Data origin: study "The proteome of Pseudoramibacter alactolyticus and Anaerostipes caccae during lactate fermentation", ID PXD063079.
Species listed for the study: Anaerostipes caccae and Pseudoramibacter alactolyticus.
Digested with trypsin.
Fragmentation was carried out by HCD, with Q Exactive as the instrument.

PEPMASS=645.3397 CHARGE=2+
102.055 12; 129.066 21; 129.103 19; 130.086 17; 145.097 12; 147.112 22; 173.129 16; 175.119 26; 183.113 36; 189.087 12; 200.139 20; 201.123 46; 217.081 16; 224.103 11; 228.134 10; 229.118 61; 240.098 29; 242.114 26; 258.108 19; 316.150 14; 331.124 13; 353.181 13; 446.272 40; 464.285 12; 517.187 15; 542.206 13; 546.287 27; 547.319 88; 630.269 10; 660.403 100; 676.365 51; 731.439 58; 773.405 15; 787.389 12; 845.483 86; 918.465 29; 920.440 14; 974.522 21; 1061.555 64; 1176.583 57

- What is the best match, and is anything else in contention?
  IDSENALTGTLR
Confidence: high

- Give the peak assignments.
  [(102.055, "imm. E"), (175.119, "y_1"), (189.087, "int(SE-CO)"), (201.123, "a_2"), (217.081, "int(SE)"), (229.118, "b_2"), (316.150, "b_3"), (331.124, "int(SEN)"), (446.272, "y_4"), (542.206, "b_5-NH3"), (547.319, "y_5"), (630.269, "b_6"), (660.403, "y_6"), (731.439, "y_7"), (845.483, "y_8"), (974.522, "y_9"), (1061.555, "y_10"), (1176.583, "y_11")]

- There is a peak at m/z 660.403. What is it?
  The identity of the m/z 660.403 peak is y_6: the last 6 residues (LTGTLR), charge 1+.

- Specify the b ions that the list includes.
  b2, b3 and b6.